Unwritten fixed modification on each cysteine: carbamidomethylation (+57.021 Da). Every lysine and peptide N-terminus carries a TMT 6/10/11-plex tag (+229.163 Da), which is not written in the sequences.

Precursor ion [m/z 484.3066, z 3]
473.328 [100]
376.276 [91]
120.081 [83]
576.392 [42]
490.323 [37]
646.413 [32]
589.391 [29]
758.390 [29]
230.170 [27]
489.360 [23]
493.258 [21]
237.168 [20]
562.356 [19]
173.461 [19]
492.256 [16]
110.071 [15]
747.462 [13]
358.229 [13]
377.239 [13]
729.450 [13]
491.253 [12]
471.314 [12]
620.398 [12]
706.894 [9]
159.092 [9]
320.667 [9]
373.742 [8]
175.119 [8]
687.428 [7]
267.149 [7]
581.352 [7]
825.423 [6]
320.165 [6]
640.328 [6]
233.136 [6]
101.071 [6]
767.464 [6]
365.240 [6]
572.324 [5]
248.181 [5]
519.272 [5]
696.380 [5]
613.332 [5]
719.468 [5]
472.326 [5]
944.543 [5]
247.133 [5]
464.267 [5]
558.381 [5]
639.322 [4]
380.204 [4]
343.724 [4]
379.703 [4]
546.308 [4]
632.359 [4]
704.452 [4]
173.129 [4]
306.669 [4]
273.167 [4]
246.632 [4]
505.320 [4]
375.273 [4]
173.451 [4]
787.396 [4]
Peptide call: FLVGTQSLK (prob. 0.99)
Modifications: only the fixed ones; Precursor error: +1.3 ppm; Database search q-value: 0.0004
Assignments: {"imm(Q)": 101.071, "imm(F)": 120.081, "tag ion": 230.170, "y4-H2O++": 343.724, "y1": 376.276, "b1": 377.239, "y2": 489.360, "b2": 490.323, "y3-H2O": 558.381, "y3": 576.392, "b3": 589.391, "b4": 646.413, "y4-NH3": 687.428, "y4": 704.452, "a5": 719.468, "b5-H2O": 729.450, "b5": 747.462, "b7-H2O": 944.543}

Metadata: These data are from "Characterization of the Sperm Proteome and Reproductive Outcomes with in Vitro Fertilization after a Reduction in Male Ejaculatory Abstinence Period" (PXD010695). Sample from Homo sapiens. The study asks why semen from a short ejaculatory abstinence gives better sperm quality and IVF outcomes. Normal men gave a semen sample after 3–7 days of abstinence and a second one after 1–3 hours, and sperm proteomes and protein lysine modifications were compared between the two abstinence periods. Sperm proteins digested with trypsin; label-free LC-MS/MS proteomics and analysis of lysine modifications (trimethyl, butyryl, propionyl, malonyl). The sample: material: sperm from semen; clinical group: normal. For digestion, trypsin was used. Run on Orbitrap Fusion, fragmented with HCD.